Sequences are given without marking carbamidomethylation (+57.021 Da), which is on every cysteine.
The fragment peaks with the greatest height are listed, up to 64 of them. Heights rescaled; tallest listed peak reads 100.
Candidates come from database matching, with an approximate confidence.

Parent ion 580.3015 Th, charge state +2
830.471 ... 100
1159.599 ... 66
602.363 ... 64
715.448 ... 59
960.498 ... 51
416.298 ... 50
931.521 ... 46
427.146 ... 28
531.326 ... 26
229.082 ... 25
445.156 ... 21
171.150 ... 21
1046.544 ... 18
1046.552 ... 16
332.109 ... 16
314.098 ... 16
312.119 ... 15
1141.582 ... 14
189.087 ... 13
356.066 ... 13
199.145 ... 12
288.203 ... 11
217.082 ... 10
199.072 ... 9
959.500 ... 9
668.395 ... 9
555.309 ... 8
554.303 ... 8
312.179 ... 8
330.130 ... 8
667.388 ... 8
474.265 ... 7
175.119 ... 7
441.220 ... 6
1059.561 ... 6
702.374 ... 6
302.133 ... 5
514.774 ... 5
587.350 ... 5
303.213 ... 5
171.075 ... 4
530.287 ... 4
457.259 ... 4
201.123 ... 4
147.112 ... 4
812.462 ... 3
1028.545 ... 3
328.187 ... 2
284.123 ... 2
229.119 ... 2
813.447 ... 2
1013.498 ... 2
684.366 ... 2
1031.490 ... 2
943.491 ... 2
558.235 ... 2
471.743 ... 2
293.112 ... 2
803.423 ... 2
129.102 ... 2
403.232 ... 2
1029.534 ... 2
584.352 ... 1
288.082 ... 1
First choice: [Acetyl]-ADTDLADLRK
Probability: 0.99
Calculated monoisotopic mass: 1158.5881 Da | Precursor mass error: +0.3 ppm | Explained intensity: 72% | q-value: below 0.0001 | Protein match: E3 SUMO-protein ligase NSE2 (LOC113495326, A0A7E5VN88) | Order taken from the database: none
Marked peaks:
147.112 y1
303.213 y2
416.298 y3
531.326 y4
602.363 y5
715.448 y6
830.471 y7
931.521 y8
1046.544 y9
229.082 b2
330.130 b3
445.156 b4
558.235 b5
1013.498 b9
129.102 y1-H2O
584.352 y5-H2O
812.462 y7-H2O
813.447 y7-NH3
457.259 y8-H2O²⁺
1028.545 y9-H2O
1029.534 y9-NH3
514.774 y9-H2O²⁺
312.119 b3-H2O
427.146 b4-H2O
302.133 a3
1159.599 precursor
189.087 int(DT-CO)
199.072 int(DT-H2O)
201.123 int(DL-CO)
217.082 int(DT)
229.119 int(DL)
314.098 int(DTD-H2O)
332.109 int(DTD)

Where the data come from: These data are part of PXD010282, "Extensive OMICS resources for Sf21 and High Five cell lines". Organisms in this study: Spodoptera frugiperda and Trichoplusia ni. Conditions of this sample: strain: High Five; material: cells; extract: tryptic peptides, high pH reversed-phase prefractionated; method: MaxQuant Andromeda peak list, HCD FTMS. The digest was prepared with trypsin. Fragments with a clear isotope pattern were recalculated as singly charged ions.